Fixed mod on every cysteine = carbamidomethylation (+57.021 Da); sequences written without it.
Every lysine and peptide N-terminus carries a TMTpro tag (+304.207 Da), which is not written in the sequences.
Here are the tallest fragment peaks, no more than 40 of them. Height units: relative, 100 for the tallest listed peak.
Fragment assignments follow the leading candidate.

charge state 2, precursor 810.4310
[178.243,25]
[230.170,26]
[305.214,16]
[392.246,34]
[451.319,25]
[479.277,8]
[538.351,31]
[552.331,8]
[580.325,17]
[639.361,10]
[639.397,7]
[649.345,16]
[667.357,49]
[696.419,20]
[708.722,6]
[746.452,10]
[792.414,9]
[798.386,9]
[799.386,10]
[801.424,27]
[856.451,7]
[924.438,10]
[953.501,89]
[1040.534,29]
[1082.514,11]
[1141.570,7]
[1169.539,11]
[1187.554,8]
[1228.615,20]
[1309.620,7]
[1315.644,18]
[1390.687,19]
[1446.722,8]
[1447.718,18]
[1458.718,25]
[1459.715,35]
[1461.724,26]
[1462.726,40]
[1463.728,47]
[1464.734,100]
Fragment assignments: 305.214: cleaved tag | 392.246: b1 | 451.319: y1 | 479.277: b2 | 538.351: y2 | 552.331: a3 | 580.325: b3 | 639.361: a4 | 639.397: y3 | 649.345: b4-18 | 667.357: b4 | 696.419: y4 | 801.424: prec-18^2 | 856.451: y5 | 924.438: b6 | 953.501: y6 | 1040.534: y7 | 1082.514: b8 | 1169.539: b9 | 1228.615: y9
Suggested sequence: SSTSPCGTSK (0.99)
Mods: only the fixed ones | Chemical formula: C54[13C]14H116N14[15N]4O24S | Calculated monoisotopic mass: 1618.8482 Da | Explained intensity: 50% | Backbone bonds with an ion: 9 of 9 | Organism: Homo sapiens | Stretches of unproven order: none

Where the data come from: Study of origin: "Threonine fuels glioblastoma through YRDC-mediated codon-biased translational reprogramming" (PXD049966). The specimen is from Homo sapiens. The proteins were cleaved with trypsin. Fragment spectra were generated by HCD and measured on Orbitrap Fusion Lumos.